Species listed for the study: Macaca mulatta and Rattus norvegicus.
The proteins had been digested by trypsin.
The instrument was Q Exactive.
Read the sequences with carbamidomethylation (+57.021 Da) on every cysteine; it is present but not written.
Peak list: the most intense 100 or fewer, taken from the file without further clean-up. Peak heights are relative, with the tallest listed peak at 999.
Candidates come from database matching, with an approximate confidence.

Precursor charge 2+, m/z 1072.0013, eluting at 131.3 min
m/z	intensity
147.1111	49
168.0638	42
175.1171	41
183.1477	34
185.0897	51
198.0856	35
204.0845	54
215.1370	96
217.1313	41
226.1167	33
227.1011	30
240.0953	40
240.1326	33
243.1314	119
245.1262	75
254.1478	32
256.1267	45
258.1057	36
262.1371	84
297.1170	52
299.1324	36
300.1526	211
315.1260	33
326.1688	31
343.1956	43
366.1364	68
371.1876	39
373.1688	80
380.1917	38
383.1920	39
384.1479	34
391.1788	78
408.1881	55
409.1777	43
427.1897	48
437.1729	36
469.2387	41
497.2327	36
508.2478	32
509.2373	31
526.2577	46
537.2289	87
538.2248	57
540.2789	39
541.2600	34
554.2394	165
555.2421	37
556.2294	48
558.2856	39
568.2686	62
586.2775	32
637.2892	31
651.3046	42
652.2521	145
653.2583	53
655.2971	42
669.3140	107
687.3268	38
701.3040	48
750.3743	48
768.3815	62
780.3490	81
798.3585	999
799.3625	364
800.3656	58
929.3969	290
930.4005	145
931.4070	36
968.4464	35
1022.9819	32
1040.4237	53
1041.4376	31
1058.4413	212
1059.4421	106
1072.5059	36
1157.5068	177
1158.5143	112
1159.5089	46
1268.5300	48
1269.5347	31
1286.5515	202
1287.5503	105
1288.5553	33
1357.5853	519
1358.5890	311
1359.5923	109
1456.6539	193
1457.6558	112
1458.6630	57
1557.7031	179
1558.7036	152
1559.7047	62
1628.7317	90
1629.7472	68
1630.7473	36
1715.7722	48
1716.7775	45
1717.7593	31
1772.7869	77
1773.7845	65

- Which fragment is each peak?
  147.11 y1 | 262.14 y2 | 391.18 y3 | 554.24 y4 | 701.30 y5 | 798.36 y6 | 929.40 y7 | 1058.44 y8 | 1157.51 y9 | 1286.55 y10 | 1357.59 y11 | 1456.65 y12 | 1557.70 y13 | 1628.73 y14 | 1715.77 y15 | 1772.79 y16 | 243.13 b2 | 300.15 b3 | 371.19 b4 | 586.28 b7 | 687.33 b8 | 373.17 y3-H2O | 780.35 y6-H2O | 1040.42 y8-H2O | 1268.53 y10-H2O | 497.23 b6-H2O | 568.27 b7-H2O | 669.31 b8-H2O | 768.38 b9-H2O | 215.14 a2 | 343.20 a4 | 558.29 a7 | 217.13 int(PF-CO) | 240.10 int(EGA-H2O) | 245.13 int(PF) | 258.11 int(EGA) | 315.13 int(EGAG) | 408.19 int(PFY) | 537.23 int(PFYE) | 652.25 int(PFYED) | 555.24 y4 isotope | 653.26 int(PFYED) isotope | 799.36 y6 isotope | 800.37 y6 2nd isotope | 930.40 y7 isotope | 931.41 y7 2nd isotope | 1059.44 y8 isotope | 1158.51 y9 isotope | 1159.51 y9 2nd isotope | 1269.53 y10-H2O isotope | 1287.55 y10 isotope | 1288.56 y10 2nd isotope | 1358.59 y11 isotope | 1359.59 y11 2nd isotope | 1457.66 y12 isotope | 1458.66 y12 2nd isotope | 1558.70 y13 isotope | 1559.70 y13 2nd isotope | 1629.75 y14 isotope | 1630.75 y14 2nd isotope | 1716.78 y15 isotope | 1773.78 y16 isotope

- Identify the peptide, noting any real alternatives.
  LEGAGSATVAEVEMPFYEDK [confident]